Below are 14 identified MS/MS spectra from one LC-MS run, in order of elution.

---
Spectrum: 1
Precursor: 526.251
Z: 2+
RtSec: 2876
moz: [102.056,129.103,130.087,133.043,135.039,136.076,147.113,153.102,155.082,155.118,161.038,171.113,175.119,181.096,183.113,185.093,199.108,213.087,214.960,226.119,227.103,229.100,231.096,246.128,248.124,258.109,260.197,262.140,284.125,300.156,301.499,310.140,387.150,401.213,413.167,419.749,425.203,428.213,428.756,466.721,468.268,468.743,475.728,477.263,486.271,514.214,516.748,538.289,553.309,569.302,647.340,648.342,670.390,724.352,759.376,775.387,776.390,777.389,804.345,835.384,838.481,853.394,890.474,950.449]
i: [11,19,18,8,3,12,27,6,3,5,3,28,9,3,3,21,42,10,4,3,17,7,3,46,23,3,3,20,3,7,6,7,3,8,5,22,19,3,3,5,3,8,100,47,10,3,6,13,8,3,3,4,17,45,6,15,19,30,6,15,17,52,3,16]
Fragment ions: y1 147.11, y2 262.14, y3 425.20, y4 538.29, y6 724.35, y7 853.39, y8 950.45, y8^2 475.73, b2 199.11, b5 514.21, y1-H2O 129.10, y1-NH3 130.09, y7-H2O 835.38, y8-H2O^2 466.72, b2-H2O 181.10, b3-H2O 310.14, a2 171.11, a3 300.16, internal-PE 227.10, internal-PEG 284.13, internal-PEGE 413.17, Imm-E 102.06, Imm-Y 136.08
Top candidate: TPEGELYDK [99%]
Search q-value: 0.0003

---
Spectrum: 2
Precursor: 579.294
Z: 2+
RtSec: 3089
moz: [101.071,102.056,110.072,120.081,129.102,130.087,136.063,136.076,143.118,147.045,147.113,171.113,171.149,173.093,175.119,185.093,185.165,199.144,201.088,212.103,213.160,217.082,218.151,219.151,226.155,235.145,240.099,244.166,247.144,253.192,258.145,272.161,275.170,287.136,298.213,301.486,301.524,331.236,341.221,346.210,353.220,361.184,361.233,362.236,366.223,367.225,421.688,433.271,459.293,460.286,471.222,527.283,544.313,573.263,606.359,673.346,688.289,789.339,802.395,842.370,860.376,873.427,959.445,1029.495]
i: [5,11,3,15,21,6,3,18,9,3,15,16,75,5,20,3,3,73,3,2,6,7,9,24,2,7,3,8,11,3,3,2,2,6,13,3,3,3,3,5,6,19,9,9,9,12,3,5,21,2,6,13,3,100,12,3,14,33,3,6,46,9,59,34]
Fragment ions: y1 175.12, y3 361.18, y5 573.26, y5^2 287.14, y6 688.29, y7 789.34, y8 860.38, y9 959.45, b2 199.14, b3 298.21, y8-H2O 842.37, y8-H2O^2 421.69, y9-H2O^2 471.22, a2 171.15, internal-VA-CO 143.12, internal-VA 171.11, internal-AT 173.09, internal-TD 217.08, internal-VAT 272.16
Top candidate: VVVATDPDADR [99%]
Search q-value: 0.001

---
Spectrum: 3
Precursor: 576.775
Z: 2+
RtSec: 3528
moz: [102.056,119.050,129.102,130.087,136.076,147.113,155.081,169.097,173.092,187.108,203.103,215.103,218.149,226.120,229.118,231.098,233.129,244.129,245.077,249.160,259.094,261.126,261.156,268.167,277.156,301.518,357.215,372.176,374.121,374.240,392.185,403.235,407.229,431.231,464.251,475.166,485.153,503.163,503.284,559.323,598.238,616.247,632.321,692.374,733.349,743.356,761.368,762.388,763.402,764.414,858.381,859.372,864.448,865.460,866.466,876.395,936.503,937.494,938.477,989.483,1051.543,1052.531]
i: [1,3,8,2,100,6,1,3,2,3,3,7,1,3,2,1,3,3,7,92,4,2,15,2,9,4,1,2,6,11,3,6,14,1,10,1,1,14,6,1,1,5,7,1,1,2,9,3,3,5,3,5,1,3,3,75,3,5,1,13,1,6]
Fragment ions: y1 147.11, y2 261.16, y3 374.24, y4 503.28, y5 632.32, y6 761.37, y7 876.40, y8 989.48, b2 277.16, b3 392.19, y1-H2O 129.10, y1-NH3 130.09, y2-NH3 244.13, y3-NH3 357.22, y6-H2O 743.36, y6-H2O^2 372.18, y7-H2O 858.38, y7-NH3 859.37, a2 249.16, internal-ID 229.12, internal-EE-CO 231.10, internal-DE 245.08, internal-EE 259.09, internal-DEE 374.12, internal-DEEE 503.16, Imm-E 102.06, Imm-Y 136.08
Top candidate: YIDEEELNK [99%]
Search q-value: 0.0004

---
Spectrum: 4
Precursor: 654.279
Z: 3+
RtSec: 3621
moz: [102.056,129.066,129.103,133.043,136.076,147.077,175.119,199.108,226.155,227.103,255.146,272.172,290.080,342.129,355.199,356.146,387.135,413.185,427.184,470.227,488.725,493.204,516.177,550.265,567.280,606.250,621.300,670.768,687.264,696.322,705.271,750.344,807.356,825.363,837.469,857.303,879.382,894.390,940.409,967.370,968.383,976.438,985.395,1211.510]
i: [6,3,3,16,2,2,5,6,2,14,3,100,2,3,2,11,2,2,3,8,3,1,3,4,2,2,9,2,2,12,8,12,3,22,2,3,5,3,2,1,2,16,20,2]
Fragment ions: y1 175.12, y2 272.17, y4 550.27, y5 621.30, y6 750.34, y7 879.38, y8 976.44, y8^2 488.73, b2 226.16, b3 355.20, b4 470.23, b5 567.28, b6 696.32, b7 825.36, b7^2 413.19, b8 985.40, b8^2 493.20, b10^2 606.25, b11^2 670.77, y2-NH3 255.15, b4-NH3^2 227.10, b7-H2O 807.36, internal-EC[Carbamidomethyl] 290.08, internal-PED 342.13, internal-PEE 356.15, internal-EC[Carbamidomethyl]P 387.14, internal-PEEA 427.18, internal-PEEC[Carbamidomethyl] 516.18, internal-PEEAYD 705.27, Imm-E 102.06, Imm-C(cam) 133.04, Imm-Y 136.08
Top candidate: KPEDPEEC[Carbamidomethyl]PEEAYDPR [99%]
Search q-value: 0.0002

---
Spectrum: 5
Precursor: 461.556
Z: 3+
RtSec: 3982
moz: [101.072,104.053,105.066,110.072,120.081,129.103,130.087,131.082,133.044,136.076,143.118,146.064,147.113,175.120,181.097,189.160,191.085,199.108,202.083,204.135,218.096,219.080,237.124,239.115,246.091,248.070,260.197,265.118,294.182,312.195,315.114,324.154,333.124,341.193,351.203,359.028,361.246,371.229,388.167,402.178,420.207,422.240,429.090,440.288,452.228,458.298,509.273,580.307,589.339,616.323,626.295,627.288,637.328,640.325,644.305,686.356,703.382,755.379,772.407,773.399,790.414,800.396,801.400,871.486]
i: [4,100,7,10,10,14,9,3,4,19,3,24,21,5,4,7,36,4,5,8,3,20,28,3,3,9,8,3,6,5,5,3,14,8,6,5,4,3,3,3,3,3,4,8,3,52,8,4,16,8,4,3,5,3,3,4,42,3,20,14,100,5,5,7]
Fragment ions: y1 147.11, y2 204.14, y3 351.20, y4 422.24, y5 509.27, y6 580.31, y7 637.33, b2 265.12, b3 402.18, y1-H2O 129.10, y1-NH3 130.09, a2 237.12, Imm-H 110.07, Imm-F 120.08, Imm-C(cam) 133.04, Imm-Y 136.08
Top candidate: YTHIC[Carbamidomethyl]AGASAFGK [99%]
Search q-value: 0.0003

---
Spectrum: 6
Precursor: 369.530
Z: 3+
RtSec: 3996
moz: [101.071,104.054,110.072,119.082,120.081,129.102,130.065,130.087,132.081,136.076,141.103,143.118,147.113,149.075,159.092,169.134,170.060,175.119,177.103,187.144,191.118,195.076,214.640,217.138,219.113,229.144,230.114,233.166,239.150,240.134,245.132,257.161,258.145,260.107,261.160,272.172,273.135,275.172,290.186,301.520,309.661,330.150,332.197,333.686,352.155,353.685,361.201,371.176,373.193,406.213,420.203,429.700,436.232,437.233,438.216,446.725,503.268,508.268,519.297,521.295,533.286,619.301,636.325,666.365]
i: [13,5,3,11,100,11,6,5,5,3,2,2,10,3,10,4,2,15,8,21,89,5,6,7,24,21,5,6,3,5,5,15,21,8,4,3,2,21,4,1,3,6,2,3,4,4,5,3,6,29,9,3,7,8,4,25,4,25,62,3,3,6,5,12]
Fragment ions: y1 175.12, y2 272.17, y3^2 214.64, y5^2 353.69, y6^2 446.73, y7^2 503.27, y6-NH3^2 438.22, a2 187.14, Imm-Y 136.08, Imm-W 159.09
Top candidate: TLWYDRPR [90%]
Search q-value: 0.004

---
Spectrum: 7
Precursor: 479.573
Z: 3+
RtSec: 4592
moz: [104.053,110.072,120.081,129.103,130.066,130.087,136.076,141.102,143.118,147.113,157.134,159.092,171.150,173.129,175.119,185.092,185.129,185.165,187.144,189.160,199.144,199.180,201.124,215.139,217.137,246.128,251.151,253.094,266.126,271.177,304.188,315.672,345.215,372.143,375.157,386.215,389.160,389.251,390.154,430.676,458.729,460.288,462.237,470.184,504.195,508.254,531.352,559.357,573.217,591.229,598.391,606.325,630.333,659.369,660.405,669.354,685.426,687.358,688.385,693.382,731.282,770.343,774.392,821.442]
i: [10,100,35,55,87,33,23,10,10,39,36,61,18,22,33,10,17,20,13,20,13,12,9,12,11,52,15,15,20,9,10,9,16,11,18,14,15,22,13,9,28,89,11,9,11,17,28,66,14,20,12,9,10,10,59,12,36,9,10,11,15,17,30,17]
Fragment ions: y1 175.12, y3 389.25, y4 460.29, y5 559.36, y6 660.41, b2 253.09, b3 390.15, b4 504.20, b5 591.23, b6^2 389.16, y2-NH3 271.18, b3-H2O 372.14, b5-H2O 573.22, b7-H2O^2 430.68, Imm-H 110.07, Imm-W 159.09
Top candidate: DHHNSWTVATLR [99%]
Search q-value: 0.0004

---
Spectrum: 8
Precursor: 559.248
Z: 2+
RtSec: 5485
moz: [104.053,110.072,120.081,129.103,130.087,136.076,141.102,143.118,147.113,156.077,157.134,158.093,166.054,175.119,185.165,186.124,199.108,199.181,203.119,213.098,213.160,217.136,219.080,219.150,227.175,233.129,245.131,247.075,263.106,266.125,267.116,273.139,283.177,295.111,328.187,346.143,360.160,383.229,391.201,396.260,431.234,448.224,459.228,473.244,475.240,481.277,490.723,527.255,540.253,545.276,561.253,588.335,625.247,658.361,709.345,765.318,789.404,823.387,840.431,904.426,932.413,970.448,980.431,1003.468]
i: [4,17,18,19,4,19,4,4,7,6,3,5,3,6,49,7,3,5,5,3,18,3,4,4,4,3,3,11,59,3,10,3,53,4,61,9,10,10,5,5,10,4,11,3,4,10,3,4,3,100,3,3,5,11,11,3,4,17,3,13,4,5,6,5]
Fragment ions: y1 175.12, y3 475.24, y5 709.35, y6 823.39, y7 970.45, b2 295.11, y1-NH3 158.09, b5-H2O 625.25, a2 267.12, Imm-M 104.05, Imm-F 120.08, Imm-Y 136.08
Top candidate: M[Oxidation]FNYANWR [90%]
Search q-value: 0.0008

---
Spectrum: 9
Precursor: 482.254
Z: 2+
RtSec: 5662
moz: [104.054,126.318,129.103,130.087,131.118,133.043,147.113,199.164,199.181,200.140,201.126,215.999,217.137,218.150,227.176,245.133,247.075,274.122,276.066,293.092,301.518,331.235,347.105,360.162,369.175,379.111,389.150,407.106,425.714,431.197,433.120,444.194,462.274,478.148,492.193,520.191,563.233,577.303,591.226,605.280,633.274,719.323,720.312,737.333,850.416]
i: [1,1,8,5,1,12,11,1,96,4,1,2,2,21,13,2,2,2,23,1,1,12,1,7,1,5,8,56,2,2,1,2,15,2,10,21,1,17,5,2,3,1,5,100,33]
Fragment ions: y1 147.11, y2 218.15, y3 331.24, y4 462.27, y5 577.30, y6 737.33, y7 850.42, y7^2 425.71, b2 227.18, b5 633.27, y1-H2O 129.10, y1-NH3 130.09, y2-H2O 200.14, y2-NH3 201.13, y6-H2O 719.32, y6-NH3 720.31, y6-H2O^2 360.16, a2 199.18, a5 605.28, internal-MI-CO 217.14, internal-MI 245.13, internal-DM 247.08, internal-LC[Carbamidomethyl] 274.12, internal-C[Carbamidomethyl]D 276.07, internal-LC[Carbamidomethyl]D 389.15, internal-C[Carbamidomethyl]DM 407.11, internal-DMIA 431.20, internal-LC[Carbamidomethyl]DM 520.19, Imm-M 104.05, Imm-C(cam) 133.04
Top candidate: LLC[Carbamidomethyl]DMIAK [99%]
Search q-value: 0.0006

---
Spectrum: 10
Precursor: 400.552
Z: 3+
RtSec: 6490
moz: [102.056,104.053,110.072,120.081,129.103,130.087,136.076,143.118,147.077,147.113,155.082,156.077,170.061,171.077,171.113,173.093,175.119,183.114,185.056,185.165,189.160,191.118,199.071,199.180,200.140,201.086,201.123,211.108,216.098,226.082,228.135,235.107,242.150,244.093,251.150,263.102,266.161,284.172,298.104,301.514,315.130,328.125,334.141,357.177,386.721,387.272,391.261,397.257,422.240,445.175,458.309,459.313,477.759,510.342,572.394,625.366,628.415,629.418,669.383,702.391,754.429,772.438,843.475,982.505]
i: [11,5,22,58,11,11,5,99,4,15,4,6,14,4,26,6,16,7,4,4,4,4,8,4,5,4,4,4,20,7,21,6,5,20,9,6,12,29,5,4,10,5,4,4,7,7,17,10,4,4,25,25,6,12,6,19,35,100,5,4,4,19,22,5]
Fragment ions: y1 147.11, y2 284.17, y3 397.26, y4 510.34, y5 625.37, y6 772.44, y6^2 386.72, y7 843.48, y7^2 422.24, b2 228.14, b3 357.18, y1-H2O 129.10, y1-NH3 130.09, y2-H2O 266.16, y6-H2O 754.43, y8-H2O^2 477.76, b2-NH3 211.11, a2 200.14, internal-NEA 315.13, internal-AFD 334.14, Imm-E 102.06, Imm-H 110.07, Imm-F 120.08
Top candidate: INEAFDLLHK [99%]
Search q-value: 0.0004

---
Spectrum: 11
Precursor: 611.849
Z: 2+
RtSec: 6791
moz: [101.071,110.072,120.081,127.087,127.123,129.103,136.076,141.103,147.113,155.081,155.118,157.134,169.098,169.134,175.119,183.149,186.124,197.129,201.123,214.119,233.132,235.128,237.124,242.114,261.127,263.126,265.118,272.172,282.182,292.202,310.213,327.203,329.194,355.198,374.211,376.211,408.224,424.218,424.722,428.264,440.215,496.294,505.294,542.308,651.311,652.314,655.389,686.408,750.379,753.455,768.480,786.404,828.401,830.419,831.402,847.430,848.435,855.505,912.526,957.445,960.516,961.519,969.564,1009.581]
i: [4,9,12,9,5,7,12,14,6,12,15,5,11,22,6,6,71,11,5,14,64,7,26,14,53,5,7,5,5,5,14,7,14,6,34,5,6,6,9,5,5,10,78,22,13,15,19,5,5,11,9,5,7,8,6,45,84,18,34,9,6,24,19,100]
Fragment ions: y1 175.12, y2 272.17, y3 329.19, y4 428.26, y5 542.31, y6 655.39, y7 768.48, y8 855.51, y9 912.53, y10 1009.58, y10^2 505.29, b2 214.12, y10-H2O^2 496.29, a2 186.12, internal-PGS 242.11, internal-LNV 327.20, internal-PGSL 355.20
Top candidate: NVPGSLLNVGPR [99%]
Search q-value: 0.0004

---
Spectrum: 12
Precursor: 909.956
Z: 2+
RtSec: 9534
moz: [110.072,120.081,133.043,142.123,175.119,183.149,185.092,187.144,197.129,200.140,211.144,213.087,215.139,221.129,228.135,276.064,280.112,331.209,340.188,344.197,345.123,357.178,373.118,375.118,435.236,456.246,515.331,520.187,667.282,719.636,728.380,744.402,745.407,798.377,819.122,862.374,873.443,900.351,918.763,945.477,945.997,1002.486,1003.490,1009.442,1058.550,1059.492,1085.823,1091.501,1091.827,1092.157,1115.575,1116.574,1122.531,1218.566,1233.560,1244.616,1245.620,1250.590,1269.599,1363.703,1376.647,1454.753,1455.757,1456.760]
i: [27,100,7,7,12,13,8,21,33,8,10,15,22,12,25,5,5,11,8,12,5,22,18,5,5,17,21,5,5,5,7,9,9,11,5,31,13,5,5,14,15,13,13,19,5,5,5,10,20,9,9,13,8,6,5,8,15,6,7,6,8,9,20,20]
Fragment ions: y8 862.37, y9 1009.44, y10 1122.53, y11 1250.59, b2 228.14, b3 357.18, b4 456.25, y8-CH4SO 798.38, y11-NH3 1233.56, a2 200.14, Imm-F 120.08
Top candidate: NLEVIQLFPENGNM[Oxidation]GK [90%]
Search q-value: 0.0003

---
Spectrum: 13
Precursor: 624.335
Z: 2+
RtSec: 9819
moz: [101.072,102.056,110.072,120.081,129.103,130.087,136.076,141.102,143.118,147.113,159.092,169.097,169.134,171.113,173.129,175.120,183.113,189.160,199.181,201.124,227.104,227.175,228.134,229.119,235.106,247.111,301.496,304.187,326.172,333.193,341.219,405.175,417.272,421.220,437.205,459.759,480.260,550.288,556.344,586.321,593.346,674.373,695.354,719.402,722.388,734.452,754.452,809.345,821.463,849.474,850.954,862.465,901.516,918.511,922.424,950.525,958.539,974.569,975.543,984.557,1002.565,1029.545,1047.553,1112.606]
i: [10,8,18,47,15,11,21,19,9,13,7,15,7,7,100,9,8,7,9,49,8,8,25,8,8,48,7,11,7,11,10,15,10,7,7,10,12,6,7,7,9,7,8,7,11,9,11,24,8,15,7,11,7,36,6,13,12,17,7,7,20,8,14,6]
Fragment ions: y1 147.11, y2 333.19, y3 480.26, y4 593.35, y5 722.39, y6 821.46, y7 918.51, y7^2 459.76, y8 1047.55, b2 201.12, y1-H2O 129.10, y1-NH3 130.09, y8-H2O 1029.55, b2-H2O 183.11, a2 173.13, internal-VEP 326.17, internal-PVELF 586.32, Imm-E 102.06, Imm-F 120.08, Imm-W 159.09
Top candidate: TVEPVELFWK [99%]
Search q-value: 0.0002

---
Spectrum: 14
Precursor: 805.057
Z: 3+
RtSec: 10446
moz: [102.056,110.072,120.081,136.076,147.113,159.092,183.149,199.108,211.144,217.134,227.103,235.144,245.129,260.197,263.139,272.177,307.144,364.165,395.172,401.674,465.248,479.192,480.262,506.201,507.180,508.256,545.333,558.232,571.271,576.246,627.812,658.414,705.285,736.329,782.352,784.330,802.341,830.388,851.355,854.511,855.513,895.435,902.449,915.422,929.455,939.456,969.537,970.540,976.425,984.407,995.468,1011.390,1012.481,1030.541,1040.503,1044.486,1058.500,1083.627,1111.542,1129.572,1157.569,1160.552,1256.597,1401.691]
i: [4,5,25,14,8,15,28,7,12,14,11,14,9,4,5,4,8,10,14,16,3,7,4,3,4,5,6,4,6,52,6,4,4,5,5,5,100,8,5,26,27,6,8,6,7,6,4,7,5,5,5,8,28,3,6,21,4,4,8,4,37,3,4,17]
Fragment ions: y1 147.11, y2 307.14, y3 364.17, y4 479.19, y5 576.25, y6 705.29, y7 802.34, y7^2 401.67, y8 915.42, y9 1012.48, y11 1256.60, b2 263.14, b7 830.39, b8 929.46, b9 1044.49, b10 1157.57, b11^2 627.81, b12 1401.69, y5-H2O 558.23, y7-H2O 784.33, y10-H2O^2 571.27, b2-H2O 245.13, a2 235.14, a10 1129.57, internal-IP-CO 183.15, internal-PE-CO 199.11, internal-IP 211.14, internal-PE 227.10, internal-LHVD 465.25, Imm-E 102.06, Imm-H 110.07, Imm-F 120.08, Imm-Y 136.08
Top candidate: VYGEMLHVDIPFPIPEPDGC[Carbamidomethyl]K [99%]
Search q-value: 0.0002
Probable second peptide in the scan: NLQTC[Carbamidomethyl]MEVLEALC[Carbamidomethyl]DGSLGDC[Carbamidomethyl]K [z=3] - y7 736.33, y8 851.36, b8 976.43, y9 1011.39

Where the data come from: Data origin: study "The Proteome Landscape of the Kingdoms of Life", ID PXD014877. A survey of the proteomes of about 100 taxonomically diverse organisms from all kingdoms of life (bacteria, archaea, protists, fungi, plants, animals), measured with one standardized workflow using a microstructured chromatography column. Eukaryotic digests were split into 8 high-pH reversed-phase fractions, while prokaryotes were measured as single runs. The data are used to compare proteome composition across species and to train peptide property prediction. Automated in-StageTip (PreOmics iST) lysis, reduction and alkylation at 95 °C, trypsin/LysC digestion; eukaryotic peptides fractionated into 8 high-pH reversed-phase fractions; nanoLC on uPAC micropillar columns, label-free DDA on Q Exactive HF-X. Recorded for this sample: organism: Gallus gallus; fraction: high-pH fraction 7. Enzyme used for proteolysis: trypsin. Peptides were fragmented with HCD.